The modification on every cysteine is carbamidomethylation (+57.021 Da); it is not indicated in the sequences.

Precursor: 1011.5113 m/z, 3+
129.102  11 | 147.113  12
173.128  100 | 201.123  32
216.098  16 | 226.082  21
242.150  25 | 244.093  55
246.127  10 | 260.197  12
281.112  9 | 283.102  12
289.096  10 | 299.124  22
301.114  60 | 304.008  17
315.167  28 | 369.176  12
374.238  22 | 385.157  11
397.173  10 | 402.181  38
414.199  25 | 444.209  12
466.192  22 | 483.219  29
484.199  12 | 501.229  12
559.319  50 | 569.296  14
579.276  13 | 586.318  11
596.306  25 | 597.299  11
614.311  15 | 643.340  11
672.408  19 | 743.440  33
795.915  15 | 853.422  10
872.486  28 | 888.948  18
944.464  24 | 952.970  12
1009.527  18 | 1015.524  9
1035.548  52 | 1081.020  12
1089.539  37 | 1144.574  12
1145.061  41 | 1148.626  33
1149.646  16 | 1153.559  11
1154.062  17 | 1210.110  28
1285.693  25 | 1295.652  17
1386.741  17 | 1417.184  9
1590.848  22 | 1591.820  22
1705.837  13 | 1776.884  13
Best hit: SINEGLLQCLQADGFTHLYEALGQNIK
Confidence in the match: firm
Theoretical neutral mass: 3031.5073 Da | Error: +1.6 ppm | Matched intensity: 84% | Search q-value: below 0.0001 | Protein: Dihydroorotate dehydrogenase (quinone) (pyrD, A0AAI8MMI6) | Species: Helicobacter cinaedi | Measured neutral mass: 3031.512 Da | Residues whose order the peaks leave open: S1-I2, G14-F15, G23-Q24
Fragment ions:
173.13 → a2
301.11 → NEG internal
244.09 → NE internal
1035.55 → y9
559.32 → y5
1145.06 → y20-NH3++
402.18 → LQC internal
1089.54 → y19++
1148.63 → y10
743.44 → y7
201.12 → b2
483.22 → b5-H2O
315.17 → b3
872.49 → y8
1210.11 → y21++
414.20 → INEG internal
242.15 → LQ internal
596.31 → b6-H2O
1285.69 → y11
944.46 → y17-NH3++
1590.85 → y14
374.24 → y3
226.08 → NE-H2O internal
672.41 → y6
1009.53 → y18++
888.95 → y16++
1154.06 → y20++ 13C
1386.74 → y12
216.10 → NE-CO internal
614.31 → b6
795.92 → y14++
1776.88 → y16
1705.84 → y15
283.10 → NEG-H2O internal
484.20 → b5-NH3
444.21 → b4
952.97 → y17++
1144.57 → y20-H2O++
260.20 → y2
501.23 → b5
147.11 → y1
1081.02 → b19++
586.32 → a6
1153.56 → y20++
643.34 → y11++
129.10 → y1-H2O
289.10 → QC internal
853.42 → y15++

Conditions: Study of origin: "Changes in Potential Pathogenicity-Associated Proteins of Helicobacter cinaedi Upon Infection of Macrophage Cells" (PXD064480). organism=Helicobacter cinaedi CCUG 18818 = ATCC BAA-847. Digestion protease: trypsin. Data acquired on Q Exactive HF.